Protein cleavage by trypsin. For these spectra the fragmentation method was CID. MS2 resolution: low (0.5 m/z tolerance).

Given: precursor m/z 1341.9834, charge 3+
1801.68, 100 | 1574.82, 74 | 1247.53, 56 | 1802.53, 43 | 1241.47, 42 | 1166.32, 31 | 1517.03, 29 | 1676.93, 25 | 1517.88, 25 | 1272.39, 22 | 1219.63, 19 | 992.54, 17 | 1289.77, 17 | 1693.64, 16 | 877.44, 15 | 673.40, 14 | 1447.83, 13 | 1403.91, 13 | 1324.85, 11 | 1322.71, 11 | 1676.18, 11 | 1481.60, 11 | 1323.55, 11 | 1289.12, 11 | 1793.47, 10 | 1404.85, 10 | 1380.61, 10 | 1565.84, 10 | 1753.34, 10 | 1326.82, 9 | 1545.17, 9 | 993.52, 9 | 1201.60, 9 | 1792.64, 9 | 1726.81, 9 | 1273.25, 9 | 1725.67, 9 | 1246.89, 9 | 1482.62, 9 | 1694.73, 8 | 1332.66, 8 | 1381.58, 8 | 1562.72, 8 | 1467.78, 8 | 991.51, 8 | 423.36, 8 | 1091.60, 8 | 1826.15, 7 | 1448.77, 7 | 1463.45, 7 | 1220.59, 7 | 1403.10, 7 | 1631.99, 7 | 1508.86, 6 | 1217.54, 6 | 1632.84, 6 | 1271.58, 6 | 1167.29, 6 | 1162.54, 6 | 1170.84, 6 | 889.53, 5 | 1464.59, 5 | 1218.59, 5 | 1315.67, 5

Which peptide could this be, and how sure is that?
WVHPEIDNPEYTPDSNLYKYDDIGAVGFDLWQVK
Probability correct: 0.99

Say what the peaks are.
b3 423.36, y5 673.40, b7 877.44, b8 991.51, y8 992.54, y8 isotope 993.52, y9 1091.60, y10 1162.54, y20++ 1166.32, y11-H2O or y31+++ 1201.60, b10 1217.54, b10 isotope 1218.59, y11 1219.63, y11 isotope 1220.59, y32+++ 1246.89, y22++ 1272.39, b21++ 1289.12, y12-NH3 1315.67, y23++ 1322.71, y12 1332.66, b11 1380.61, b11 isotope 1381.58, b23++ 1403.10, y13 1447.83, y13 isotope 1448.77, b12 1481.60, b12 isotope 1482.62, b26++ or y26++ 1517.03, b27++ 1545.17, y14 1562.72, y28++ 1631.99, b29++ 1676.18, b14 1693.64, b14 isotope 1694.73, y31++ 1801.68, b31++ 1826.15